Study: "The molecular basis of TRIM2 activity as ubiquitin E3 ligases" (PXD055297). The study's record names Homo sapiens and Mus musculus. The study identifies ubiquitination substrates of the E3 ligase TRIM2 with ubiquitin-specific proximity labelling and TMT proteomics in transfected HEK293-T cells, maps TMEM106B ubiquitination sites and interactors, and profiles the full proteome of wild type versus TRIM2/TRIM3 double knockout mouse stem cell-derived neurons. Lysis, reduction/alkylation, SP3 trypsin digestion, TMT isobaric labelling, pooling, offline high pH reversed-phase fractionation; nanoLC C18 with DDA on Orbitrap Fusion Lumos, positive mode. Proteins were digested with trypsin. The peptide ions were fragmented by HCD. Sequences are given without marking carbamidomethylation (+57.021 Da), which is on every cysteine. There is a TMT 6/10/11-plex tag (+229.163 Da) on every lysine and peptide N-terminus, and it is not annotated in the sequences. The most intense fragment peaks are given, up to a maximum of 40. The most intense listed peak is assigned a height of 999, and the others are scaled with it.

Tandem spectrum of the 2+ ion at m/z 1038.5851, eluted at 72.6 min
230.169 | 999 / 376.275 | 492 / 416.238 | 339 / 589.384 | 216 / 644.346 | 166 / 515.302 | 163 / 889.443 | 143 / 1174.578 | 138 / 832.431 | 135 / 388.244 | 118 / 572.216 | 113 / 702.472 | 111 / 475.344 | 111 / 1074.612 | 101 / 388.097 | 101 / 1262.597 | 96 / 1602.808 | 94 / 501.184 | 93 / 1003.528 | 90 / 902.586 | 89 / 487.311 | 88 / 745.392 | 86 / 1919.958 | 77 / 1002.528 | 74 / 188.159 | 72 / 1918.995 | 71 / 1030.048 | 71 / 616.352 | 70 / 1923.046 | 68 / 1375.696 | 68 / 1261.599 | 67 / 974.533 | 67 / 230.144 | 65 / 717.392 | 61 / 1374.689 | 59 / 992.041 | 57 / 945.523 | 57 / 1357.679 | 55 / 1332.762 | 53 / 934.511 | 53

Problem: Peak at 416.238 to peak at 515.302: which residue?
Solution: Here the gap is 99.064, a match for valine (V) with its residue mass of 99.068.

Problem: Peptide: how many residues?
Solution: Number of residues: 16.

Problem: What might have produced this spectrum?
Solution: GEVETSGIGDSILNVK
Confidence: 99%

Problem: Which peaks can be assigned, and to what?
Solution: 230.169: whole tag | 376.275: y1 | 416.238: b2 | 589.384: y3 | 644.346: b4 | 515.302: b3 | 889.443: b7 | 1174.578: b10 | 832.431: b6 | 388.244: a2 | 702.472: y4 | 475.344: y2 | 1262.597: b11 isotope | 1003.528: b8 isotope | 902.586: y6 | 487.311: a3 | 745.392: b5 | 1002.528: b8 | 616.352: a4 | 1375.696: b12 isotope | 1261.599: b11 | 974.533: a8 | 717.392: a5 | 1374.689: b12

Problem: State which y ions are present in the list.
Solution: y1, y2, y3, y4 and y6.

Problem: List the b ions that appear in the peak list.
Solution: b2, b3, b4, b5, b6, b7, b8, b10, b11 and b12.

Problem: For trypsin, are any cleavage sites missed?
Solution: There are none.